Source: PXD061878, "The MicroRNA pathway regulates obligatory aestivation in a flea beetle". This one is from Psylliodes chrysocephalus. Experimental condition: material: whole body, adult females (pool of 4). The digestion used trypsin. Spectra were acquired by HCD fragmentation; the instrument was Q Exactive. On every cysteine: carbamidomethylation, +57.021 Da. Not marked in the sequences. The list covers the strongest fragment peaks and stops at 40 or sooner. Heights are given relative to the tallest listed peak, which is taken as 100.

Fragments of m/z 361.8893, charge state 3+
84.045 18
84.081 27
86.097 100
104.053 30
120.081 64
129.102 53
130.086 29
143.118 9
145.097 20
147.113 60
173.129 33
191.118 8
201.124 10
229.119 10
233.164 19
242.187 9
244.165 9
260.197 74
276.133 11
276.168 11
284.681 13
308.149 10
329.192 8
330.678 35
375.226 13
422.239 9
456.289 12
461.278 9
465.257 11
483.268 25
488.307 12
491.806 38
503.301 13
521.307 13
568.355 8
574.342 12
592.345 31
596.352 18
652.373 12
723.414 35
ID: TARPGLLDLK
How sure: almost certain, 99%
Modified residues: none
Formula: C48H86N14O14
Monoisotopic mass: 1082.6448 Da
Error: +1.2 ppm
Intensity explained: 57%
Protein match: ACB domain-containing protein (PSYICH_LOCUS15095, A0A9P0GNR4)
Residues: 43-52
Order not fixed by the main ion series: P4-G5
Fragment annotation: {"imm(K-NH3)": 84.081, "imm(L/I)": 86.097, "y1-H2O": 129.102, "y1-NH3": 130.086, "a2": 145.097, "y1": 147.113, "int LD-CO": 201.124, "int LD": 229.119, "y2-H2O": 242.187, "y2": 260.197, "b3": 329.192, "y3": 375.226, "y8++": 456.289, "b5-H2O": 465.257, "b5": 483.268, "y4": 488.307, "y9++": 491.806, "a6": 568.355, "b6": 596.352}